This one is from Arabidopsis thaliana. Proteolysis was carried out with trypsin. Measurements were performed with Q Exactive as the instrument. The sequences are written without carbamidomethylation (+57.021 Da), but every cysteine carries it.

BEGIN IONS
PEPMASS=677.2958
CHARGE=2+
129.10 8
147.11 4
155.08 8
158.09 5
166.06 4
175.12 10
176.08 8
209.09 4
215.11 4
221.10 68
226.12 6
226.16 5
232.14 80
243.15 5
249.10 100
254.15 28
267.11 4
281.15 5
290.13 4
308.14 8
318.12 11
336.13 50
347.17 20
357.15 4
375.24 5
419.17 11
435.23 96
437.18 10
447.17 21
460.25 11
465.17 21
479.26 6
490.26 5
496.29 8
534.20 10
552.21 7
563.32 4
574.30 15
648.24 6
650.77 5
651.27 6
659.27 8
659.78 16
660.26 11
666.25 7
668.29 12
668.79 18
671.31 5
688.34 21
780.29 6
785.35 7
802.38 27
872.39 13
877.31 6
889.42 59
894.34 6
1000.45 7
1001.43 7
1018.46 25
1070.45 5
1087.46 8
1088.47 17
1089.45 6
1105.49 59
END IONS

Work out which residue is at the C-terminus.
It is arginine (R).

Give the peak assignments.
y1-NH3 = 158.09, y1 = 175.12, y2-NH3 = 215.11, a2 = 221.10, y2 = 232.14, b2 = 249.10, a3 = 308.14, b3-H2O = 318.12, b3 = 336.13, y3 = 347.17, a4 = 437.18, b4-H2O = 447.17, y4 = 460.25, b4 = 465.17, b5-H2O = 534.20, b5 = 552.21, y5 = 574.30, b6-H2O = 648.24, b6 = 666.25, precursor-H2O^2 = 668.29, precursor-NH3^2 = 668.79, y6-NH3 = 671.31, y6 = 688.34, b7 = 780.29, y7-NH3 = 785.35, y7 = 802.38, y8-NH3 = 872.39, b8-NH3 = 877.31, y8 = 889.42, b8 = 894.34, y9-H2O = 1000.45, y9-NH3 = 1001.43, y9 = 1018.46, y10-NH3 = 1088.47, y10 = 1105.49

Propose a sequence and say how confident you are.
(pyro)-QHSESNNNLDGR (0.99)